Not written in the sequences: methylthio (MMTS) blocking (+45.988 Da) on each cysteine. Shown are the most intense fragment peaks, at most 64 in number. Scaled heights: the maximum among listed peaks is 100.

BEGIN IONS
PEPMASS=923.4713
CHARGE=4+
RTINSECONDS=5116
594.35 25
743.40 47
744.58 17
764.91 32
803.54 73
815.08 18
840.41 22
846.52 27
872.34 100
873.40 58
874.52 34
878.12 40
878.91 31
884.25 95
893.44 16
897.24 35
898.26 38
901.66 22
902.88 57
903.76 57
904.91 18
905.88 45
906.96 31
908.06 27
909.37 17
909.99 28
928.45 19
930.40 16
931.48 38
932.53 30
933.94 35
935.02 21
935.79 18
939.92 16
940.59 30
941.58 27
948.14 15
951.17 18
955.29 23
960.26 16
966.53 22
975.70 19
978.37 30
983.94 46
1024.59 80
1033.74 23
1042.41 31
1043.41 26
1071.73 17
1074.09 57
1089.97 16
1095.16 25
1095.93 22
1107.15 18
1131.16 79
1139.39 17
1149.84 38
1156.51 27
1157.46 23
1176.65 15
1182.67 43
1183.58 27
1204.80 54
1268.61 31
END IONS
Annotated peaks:
  594.35 y6
  743.40 y7
  872.34 y8
  1042.41 y10
  1156.51 y11
  975.70 b8
  1268.61 b21++
  1095.16 b29+++
  1139.39 y20++ or y11-NH3
  744.58 y7 M+1
  873.40 y8 M+1
  1157.46 y11 M+1
Match: LNKPFLFDTKPLIVQYEVNFQNGIECGGAYVK
Confidence in the match: strong, 90%
Modified residues: only the fixed ones
Formula: C171H260N40O47S2
Calculated mass: 3689.8626 Da
Precursor mass error: -1.8 ppm
Intensity explained: 20%
Order not fixed by the main ion series: L1-D8, T9-Q21, G23-I24, G27-A29, Y30-K32

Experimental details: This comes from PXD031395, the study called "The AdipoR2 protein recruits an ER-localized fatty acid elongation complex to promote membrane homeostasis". The study covers Caenorhabditis elegans and Homo sapiens. Sample details: material: whole worms; extract: anti-HA immunoprecipitate; method: Orbitrap Fusion, CID ion trap. Digestion enzyme: trypsin. Peptide fragmentation: CID. Fragment tolerance: 0.5 m/z.